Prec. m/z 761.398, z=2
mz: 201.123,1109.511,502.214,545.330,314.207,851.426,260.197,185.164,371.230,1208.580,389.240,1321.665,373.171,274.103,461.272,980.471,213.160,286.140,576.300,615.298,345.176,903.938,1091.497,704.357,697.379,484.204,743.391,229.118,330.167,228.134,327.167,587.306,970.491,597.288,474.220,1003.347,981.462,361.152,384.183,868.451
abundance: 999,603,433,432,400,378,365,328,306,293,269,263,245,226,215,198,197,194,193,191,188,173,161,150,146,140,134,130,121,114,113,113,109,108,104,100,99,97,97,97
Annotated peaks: 185.164 internal VL-CO, 201.123 b2, 213.160 internal VL, 229.118 internal VE, 314.207 b3, 461.272 y5, 576.300 y6, 704.357 y7, 851.426 y8, 980.471 y9, 1091.497 y10-H2O, 1109.511 y10, 1208.580 y11, 1321.665 y12
Matches:
1) TVLVEEFQDAATAK (0.90)
Modifications: none
Calculated monoisotopic mass: 1520.7722 Da
Explained intensity: 49%
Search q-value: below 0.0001
Source protein: inorganic diphosphatase (ppa, Q8KE67)
Location: 109-122
Taxon: Chlorobaculum tepidum
Neutral mass: 1520.781 Da

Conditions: Taxon: Chlorobaculum tepidum TLS. Conditions of this sample: material: whole cell lysate; time: 40 hours post incubation. Proteins were subjected to digestion with trypsin. Frag. method: HCD.